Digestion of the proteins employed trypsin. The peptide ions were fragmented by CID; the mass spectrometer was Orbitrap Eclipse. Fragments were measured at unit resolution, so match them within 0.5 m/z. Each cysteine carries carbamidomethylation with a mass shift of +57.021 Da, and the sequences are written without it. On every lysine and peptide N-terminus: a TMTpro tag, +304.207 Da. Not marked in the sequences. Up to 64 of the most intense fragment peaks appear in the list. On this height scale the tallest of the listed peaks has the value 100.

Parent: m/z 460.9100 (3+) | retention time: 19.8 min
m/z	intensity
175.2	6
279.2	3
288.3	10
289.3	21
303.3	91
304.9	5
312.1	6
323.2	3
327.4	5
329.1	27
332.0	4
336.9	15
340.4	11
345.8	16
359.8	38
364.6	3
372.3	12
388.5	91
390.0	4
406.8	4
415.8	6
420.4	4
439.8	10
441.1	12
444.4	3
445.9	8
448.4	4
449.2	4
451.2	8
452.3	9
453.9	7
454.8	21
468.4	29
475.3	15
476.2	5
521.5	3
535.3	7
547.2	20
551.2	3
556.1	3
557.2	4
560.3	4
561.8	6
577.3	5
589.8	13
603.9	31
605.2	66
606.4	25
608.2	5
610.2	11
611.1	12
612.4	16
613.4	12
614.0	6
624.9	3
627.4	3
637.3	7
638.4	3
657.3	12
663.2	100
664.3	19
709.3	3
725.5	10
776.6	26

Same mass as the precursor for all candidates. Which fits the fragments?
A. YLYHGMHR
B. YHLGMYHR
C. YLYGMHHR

The answer is YHLGMYHR, option B.

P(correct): 99%
Fragment matches: 175.2 is y1, 312.1 is y2, 475.3 is y3, 663.2 is y5, 776.6 is y6, 468.4 is b1, 605.2 is b2, 303.3 is b2 2+, 359.8 is b3 2+, 388.5 is b4 2+, 453.9 is b5 2+, 535.3 is b6 2+, 603.9 is b7 2+, 476.2 is y3 isotope, 664.3 is y5 isotope